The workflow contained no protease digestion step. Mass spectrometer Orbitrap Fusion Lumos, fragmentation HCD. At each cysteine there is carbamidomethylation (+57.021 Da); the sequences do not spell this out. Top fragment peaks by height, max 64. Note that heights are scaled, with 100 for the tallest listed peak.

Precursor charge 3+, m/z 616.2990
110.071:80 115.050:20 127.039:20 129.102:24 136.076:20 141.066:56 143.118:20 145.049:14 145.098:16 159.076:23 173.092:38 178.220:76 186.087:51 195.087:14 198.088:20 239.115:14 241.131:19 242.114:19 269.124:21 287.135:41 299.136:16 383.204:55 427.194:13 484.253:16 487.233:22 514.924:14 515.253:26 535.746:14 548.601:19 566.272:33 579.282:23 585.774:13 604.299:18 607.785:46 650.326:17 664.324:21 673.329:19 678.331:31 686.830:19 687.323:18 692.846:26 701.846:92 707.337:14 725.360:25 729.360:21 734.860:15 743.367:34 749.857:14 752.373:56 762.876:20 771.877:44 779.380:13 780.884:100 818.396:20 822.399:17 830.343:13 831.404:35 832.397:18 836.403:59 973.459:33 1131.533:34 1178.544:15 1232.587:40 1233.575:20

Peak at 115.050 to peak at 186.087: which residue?
The difference is 71.037, which corresponds to alanine (A), residue mass 71.037.

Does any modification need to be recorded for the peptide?
No.

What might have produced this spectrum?
GGATGTGITGTHGTGHTHGLG
Probability correct: 0.99

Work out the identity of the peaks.
  110.071 immonium H
  115.050 b2
  141.066 int TG-H2O
  145.098 int AT-CO
  159.076 int TG
  173.092 int AT
  186.087 b3
  195.087 int HG
  239.115 int TH
  269.124 b4-H2O
  287.135 b4
  383.204 y4
  427.194 b6-H2O
  484.253 y5
  487.233 y10^2
  566.272 y12^2
  607.785 y13-H2O^2
  664.324 y14-H2O^2
  673.329 y14^2
  678.331 y7
  692.846 y15-H2O^2
  701.846 y15^2
  743.367 y16-H2O^2
  752.373 y16^2
  771.877 y17-H2O^2
  779.380 y8
  780.884 y17^2
  818.396 y9-H2O
  822.399 y18-H2O^2
  831.404 y18^2
  836.403 y9
  973.459 y10
  1131.533 y12
  1232.587 y13